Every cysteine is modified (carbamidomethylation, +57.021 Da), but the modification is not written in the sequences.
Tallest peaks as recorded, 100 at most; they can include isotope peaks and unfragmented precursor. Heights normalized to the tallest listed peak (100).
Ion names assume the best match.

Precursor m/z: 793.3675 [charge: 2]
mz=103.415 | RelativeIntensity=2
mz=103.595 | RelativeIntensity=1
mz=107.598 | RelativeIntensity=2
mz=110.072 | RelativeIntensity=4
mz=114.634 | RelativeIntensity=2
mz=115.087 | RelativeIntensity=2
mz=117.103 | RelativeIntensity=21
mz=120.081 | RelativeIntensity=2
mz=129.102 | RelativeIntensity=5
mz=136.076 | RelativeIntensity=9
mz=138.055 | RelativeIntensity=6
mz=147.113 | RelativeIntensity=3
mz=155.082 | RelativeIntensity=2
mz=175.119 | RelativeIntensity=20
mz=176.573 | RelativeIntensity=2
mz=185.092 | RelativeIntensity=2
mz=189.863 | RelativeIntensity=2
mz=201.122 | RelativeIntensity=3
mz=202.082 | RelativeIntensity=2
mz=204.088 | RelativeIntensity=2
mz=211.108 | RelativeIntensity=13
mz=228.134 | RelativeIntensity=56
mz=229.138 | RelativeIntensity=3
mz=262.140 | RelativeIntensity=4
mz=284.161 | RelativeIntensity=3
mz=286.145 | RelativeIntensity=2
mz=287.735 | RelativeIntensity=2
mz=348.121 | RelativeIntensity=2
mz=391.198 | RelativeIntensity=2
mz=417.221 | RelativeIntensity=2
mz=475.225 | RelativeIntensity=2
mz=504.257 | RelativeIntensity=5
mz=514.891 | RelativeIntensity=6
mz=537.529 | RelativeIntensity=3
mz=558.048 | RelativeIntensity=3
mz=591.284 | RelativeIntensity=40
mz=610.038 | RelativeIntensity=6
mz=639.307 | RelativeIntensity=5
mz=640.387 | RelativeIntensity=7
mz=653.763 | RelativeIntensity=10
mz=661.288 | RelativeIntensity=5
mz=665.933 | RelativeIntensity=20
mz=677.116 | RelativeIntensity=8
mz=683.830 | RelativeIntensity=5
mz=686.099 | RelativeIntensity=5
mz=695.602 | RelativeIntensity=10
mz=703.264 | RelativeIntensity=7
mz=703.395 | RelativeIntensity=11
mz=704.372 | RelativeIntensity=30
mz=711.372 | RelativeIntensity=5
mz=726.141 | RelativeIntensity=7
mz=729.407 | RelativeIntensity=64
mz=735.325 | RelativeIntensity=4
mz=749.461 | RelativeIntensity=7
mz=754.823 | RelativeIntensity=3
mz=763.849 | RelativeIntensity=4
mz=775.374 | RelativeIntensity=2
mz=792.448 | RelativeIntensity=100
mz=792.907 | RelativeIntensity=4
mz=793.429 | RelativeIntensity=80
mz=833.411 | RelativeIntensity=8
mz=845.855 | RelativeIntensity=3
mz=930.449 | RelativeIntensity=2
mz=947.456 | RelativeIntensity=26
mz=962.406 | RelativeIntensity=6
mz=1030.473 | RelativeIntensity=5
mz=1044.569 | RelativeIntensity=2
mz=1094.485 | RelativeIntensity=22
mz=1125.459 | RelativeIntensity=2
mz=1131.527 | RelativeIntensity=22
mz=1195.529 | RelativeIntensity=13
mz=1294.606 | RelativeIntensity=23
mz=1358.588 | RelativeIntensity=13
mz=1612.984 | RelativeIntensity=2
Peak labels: b(2) (228.134); y(5) (591.284); y(6) (704.372); y(8) (947.456); y(11)-CH4SO (1294.606); y(9) (1094.485); y(1) (175.119); y(11) (1358.588); y(10) (1195.529); b(2)-NH3 (211.108); immonium Y (136.076); y(7) (833.411); y(4) (504.257); b(2) isotope (229.138); int LS (201.122); y(3) (417.221); b(3) (391.198); b(4)-NH3 (475.225); int SN (202.082)
Top candidate: VQYTM(+15.99)NELSSNQR - secure, 99%
Intensity explained: 37%
Cleavages seen: 10 of 12
Taxon: Trypanosoma brucei
Measured neutral mass: 1584.720 Da

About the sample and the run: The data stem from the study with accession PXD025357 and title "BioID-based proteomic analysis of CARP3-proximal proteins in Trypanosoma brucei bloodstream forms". Species: Trypanosoma brucei. Experimental condition: material: cells; time: bloodstream form. The digest was prepared with trypsin. Spectra were acquired on Q Exactive. Fragment peaks have been charge-reduced to 1+ wherever their charge could be determined.